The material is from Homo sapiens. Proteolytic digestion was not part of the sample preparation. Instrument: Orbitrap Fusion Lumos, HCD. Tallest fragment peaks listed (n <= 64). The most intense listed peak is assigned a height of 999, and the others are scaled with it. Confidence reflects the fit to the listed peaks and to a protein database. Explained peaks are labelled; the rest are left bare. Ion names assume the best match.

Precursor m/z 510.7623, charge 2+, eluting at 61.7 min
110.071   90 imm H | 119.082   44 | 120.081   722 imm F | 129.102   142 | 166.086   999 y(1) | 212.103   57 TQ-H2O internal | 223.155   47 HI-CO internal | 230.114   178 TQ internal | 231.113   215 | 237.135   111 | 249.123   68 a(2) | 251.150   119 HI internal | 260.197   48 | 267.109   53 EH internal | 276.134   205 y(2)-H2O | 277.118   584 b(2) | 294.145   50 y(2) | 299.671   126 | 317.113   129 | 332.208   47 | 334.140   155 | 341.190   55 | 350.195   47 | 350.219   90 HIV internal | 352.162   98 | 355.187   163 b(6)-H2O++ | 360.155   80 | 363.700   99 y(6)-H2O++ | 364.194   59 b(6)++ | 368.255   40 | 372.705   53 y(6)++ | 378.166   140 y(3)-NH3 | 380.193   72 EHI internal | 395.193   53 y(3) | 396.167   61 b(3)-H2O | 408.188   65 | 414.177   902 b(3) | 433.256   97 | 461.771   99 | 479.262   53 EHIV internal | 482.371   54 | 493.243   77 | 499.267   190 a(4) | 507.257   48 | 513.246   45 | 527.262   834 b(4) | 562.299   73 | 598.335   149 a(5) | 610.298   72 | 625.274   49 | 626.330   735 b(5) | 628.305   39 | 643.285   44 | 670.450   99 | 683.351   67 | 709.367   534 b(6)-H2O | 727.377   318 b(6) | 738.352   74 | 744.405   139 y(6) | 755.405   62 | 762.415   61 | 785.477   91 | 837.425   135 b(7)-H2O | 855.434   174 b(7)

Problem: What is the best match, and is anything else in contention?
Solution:
1. FEHIVTQF (confidence 99%)
Probably co-isolated: VHDPLSLKL (2+), giving 237.14 b(2), 260.20 y(2), 352.16 b(3), 562.30 b(5), 670.45 y(6), 762.42 b(7), 785.48 y(7)